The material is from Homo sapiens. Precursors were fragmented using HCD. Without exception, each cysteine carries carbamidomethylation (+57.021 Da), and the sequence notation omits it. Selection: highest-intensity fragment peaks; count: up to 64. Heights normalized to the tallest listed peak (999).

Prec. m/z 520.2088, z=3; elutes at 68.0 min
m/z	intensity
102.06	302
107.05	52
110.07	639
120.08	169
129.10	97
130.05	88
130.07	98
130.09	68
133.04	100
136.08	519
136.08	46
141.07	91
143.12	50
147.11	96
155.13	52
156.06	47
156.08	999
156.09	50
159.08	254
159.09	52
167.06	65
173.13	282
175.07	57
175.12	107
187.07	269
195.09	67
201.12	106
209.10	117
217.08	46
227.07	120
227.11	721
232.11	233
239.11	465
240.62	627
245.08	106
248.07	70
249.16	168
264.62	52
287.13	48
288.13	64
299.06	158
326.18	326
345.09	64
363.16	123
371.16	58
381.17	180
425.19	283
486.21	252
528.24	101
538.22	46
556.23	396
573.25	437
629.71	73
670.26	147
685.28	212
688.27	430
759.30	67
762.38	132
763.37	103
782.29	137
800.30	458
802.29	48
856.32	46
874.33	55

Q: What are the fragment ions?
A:
156.08  y1
227.11  y2
326.18  y3
486.21  y4
573.25  y5
287.13  y5(2+)
688.27  y6
759.30  y7
874.33  y8
239.11  b2
425.19  b3
556.23  b4
685.28  b5
800.30  b6
209.10  y2-18
670.26  y6-18
856.32  y8-18
538.22  b4-18
782.29  b6-18
528.24  a4
159.08  internal DA-28
187.07  internal DA
217.08  internal ED-28
227.07  internal ED-18
245.08  internal ED
248.07  internal SC
288.13  internal TW
102.06  imm(E)
110.07  imm(H)
133.04  imm(C(cam))
159.09  imm(W)

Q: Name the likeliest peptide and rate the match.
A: HTWMEDADSCVAH [99%]

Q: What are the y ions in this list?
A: y1, y2, y3, y4, y5, y6, y7 and y8.

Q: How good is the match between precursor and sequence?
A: m/z (calc) = 520.2065; error = +4.4 ppm.